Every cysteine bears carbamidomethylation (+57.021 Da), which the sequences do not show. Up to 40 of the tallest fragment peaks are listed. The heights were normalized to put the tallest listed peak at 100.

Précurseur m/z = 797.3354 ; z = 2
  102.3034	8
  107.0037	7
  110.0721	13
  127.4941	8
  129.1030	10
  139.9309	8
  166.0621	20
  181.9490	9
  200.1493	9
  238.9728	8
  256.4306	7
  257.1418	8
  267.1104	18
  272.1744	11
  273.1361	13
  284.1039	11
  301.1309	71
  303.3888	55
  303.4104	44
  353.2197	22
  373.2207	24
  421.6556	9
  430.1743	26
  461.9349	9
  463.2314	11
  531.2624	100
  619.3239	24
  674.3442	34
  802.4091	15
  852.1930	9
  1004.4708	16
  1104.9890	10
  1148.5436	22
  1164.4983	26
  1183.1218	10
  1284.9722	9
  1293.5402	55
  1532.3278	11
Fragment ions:
m/z 301.1309: b2
m/z 1293.5402: y11
m/z 674.3442: y6
m/z 1164.4983: y10
m/z 430.1743: b3
m/z 373.2207: y3
m/z 1004.4708: y9
m/z 802.4091: y7
m/z 110.0721: imm. H
m/z 273.1361: a2
m/z 272.1744: y2
Best candidate: YHECSDQSVDTPR
ID confidence: very strong, 99%
Other candidates: none found
Modifications: only the fixed ones
Formula: C64H96N20O26S
Mass error: +2.3 ppm
Matched intensity: 39%
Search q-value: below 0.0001
Residues the ladder does not order: Y1-H2, S5-D6, S8-D10, P12-R13

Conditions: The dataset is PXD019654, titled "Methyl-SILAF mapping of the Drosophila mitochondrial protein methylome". The sample under study is from Drosophila melanogaster. Proteins were proteolysed with trypsin. The method of fragmentation was HCD.